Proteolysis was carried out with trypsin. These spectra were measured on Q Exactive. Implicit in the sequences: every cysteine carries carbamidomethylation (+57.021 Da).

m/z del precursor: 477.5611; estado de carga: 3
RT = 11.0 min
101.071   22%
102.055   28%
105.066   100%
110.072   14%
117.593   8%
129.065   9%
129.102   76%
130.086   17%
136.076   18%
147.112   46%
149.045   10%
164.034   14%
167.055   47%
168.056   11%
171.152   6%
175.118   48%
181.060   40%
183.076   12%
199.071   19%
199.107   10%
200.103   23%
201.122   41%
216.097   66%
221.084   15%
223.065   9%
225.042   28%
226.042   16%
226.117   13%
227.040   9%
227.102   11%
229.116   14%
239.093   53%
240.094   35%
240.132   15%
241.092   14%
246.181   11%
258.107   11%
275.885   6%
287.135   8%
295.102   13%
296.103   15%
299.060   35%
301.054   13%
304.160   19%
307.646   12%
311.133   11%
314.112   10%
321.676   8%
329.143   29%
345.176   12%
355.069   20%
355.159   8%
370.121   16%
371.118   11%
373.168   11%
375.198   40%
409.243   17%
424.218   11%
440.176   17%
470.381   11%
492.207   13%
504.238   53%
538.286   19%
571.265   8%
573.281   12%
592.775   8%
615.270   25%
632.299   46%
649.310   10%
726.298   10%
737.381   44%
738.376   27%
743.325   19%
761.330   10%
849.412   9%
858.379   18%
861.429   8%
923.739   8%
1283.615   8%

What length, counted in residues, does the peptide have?
12 residues long.

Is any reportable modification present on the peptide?
The answer is no.

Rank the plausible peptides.
VEKDTPEQEAER (almost certain, 99%)

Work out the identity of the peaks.
ion	m/z
immonium Q	101.071
immonium E	102.055
y1	175.118
a2	201.122
b2	229.116
y2-NH3	287.135
y2	304.160
y5-H2O²⁺	307.646
internal QEA-H2O	311.133
internal QEA	329.143
internal KDT	345.176
internal PEQ	355.159
internal EKD	373.168
y3	375.198
y4	504.238
b5	573.281
y10-H2O²⁺	592.775
y5-NH3	615.270
y5	632.299
y6-H2O	743.325
y6	761.330
y7	858.379

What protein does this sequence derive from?
Membrane protein insertase YidC (oxaA, A0A0K2G780), residues 245 to 256.

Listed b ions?
b2 and b5.

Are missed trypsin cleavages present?
The count is 1, after K3.